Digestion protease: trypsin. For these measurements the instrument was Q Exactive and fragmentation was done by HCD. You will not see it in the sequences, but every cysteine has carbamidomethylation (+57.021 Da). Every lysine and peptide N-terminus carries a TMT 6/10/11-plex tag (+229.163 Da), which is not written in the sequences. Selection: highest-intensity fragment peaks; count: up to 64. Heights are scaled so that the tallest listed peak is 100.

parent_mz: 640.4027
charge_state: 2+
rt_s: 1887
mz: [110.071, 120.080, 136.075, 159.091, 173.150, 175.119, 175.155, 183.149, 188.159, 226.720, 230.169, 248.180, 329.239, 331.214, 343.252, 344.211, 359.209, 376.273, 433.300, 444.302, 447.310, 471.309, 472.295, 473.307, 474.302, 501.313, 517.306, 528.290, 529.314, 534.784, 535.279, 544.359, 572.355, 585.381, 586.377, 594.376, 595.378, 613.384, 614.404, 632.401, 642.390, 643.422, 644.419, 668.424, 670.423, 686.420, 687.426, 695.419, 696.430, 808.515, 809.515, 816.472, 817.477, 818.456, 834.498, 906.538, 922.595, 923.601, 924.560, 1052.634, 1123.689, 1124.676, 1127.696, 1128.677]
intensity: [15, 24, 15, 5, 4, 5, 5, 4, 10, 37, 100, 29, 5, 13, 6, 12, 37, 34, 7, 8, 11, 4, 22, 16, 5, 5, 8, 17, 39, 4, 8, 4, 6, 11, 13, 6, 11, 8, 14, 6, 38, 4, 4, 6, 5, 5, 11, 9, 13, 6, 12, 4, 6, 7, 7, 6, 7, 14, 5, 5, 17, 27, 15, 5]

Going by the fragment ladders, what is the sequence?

The precursor ion (m/z 640.4027, charge 2+) has a neutral mass of 1278.791 Da.

y series (read from the C-terminus; start 19.018, water plus a proton):
y1 376.273: +357.255 = K(+229.16)
y2 447.310: +71.037 = A
y3 594.376: +147.066 = F
y4 695.419: +101.043 = T
y5 808.515: +113.096 = L/I
Gap from the last y ion to MH+: 471.28 = a gap that may be E + L/I, or N + Q, after taking off the terminal +229.16 (this step gives no order)

The b series goes from the N-terminus, and its starting value is a proton (1.007):
b1 359.209: +358.202 = E with the terminal +229.16
b2 472.295: +113.086 = L/I
b3 585.381: +113.086 = L/I
b4 686.420: +101.039 = T
Mass difference, last b ion to MH+ minus H2O: 575.37 = a gap, left open

The matched peptide is EILTFAK, calculated mass 1278.795 Da. Caveat: nothing in these steps tells L from I.

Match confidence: 0.99
Peak annotations: 376.273 [y1], 447.310 [y2], 594.376 [y3], 695.419 [y4], 808.515 [y5], 359.209 [b1], 472.295 [b2], 585.381 [b3], 686.420 [b4], 668.424 [b4-H2O], 331.214 [a1], 444.302 [a2], 120.080 [imm F], 230.169 [intact tag]